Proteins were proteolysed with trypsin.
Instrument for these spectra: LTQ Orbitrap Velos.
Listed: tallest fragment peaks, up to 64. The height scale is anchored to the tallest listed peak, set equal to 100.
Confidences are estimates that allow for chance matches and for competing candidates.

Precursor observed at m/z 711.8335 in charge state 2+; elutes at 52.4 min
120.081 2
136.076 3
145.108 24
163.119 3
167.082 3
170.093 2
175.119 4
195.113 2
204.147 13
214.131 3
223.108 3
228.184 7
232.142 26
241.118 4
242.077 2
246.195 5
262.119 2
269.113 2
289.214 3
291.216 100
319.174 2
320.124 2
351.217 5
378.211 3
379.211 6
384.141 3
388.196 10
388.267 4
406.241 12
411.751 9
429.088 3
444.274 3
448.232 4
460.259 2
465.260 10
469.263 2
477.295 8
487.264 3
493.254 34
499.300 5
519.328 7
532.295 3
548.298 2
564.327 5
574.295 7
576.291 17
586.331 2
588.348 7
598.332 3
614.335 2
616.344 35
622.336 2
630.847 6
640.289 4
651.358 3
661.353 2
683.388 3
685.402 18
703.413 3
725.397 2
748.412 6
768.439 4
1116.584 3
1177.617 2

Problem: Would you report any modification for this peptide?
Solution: Yes, record an iTRAQ 4-plex tag on the N-terminus, oxidation on M4, phosphorylation on S6 and an iTRAQ 4-plex tag on K9.

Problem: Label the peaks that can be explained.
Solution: 291.22 y(1), 406.24 y(2), 519.33 y(3), 232.14 b(1), 379.21 b(2), 493.25 b(3), 640.29 b(4), 588.35 y(4)-H3PO4, 685.40 y(5)-H3PO4, 576.29 b(4)-CH4SO, 204.15 a(1), 351.22 a(2), 465.26 a(3), 262.12 int(FN), 120.08 immonium F

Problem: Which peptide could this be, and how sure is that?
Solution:
#1 (+144.10)-SFNM(+15.99)PS(+79.97)LDK(+144.10) - 0.99

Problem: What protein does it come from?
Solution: Melanoma inhibitory activity protein 2 (MIA2, Q96PC5), residues 1250 to 1258 (not unique: other genes encoding it, 1).

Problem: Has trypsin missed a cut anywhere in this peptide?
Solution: Zero missed sites.

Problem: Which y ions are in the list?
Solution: y1, y2 and y3.

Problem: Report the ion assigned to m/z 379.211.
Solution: The peak at m/z 379.211 is the ion b(2), which here means the first 2 residues (SF), charge 1+.